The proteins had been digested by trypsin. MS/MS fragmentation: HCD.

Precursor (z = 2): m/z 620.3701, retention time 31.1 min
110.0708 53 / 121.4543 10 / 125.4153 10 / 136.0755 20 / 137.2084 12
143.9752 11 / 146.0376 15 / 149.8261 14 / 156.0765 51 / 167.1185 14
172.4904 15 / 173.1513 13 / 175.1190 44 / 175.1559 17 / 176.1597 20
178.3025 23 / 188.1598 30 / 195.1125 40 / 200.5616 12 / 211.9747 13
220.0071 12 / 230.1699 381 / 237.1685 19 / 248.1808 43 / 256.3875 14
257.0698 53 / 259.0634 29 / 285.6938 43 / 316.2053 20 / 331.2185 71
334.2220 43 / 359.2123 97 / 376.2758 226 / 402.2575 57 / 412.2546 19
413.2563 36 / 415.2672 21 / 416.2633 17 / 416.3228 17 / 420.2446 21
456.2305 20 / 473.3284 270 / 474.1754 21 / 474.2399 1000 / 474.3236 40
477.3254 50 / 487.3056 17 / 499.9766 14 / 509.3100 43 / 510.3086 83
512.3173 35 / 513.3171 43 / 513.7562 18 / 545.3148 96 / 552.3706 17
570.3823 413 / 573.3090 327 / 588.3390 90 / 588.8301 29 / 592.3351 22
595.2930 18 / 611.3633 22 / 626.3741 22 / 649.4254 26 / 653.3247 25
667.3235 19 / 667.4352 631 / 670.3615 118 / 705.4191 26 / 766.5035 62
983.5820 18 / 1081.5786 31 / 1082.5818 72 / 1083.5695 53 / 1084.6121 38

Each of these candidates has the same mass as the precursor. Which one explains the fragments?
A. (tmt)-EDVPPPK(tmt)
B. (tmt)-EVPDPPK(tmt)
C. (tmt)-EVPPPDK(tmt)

A, (tmt)-EDVPPPK(tmt). The number of matched b and y ions is 10 for A, 5 for B and 2 for C.

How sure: high
Assignments:
ion	m/z
internal PP-CO	167.1185
internal PP	195.1125
whole tag	230.1699
a1	331.2185
y4^2	334.2220
b1	359.2123
y1	376.2758
b2-H2O	456.2305
y2	473.3284
b2	474.2399
a3	545.3148
y3-H2O	552.3706
y3	570.3823
b3	573.3090
precursor-H2O^2	611.3633
y4-H2O	649.4254
y4	667.4352
b4	670.3615
y5	766.5035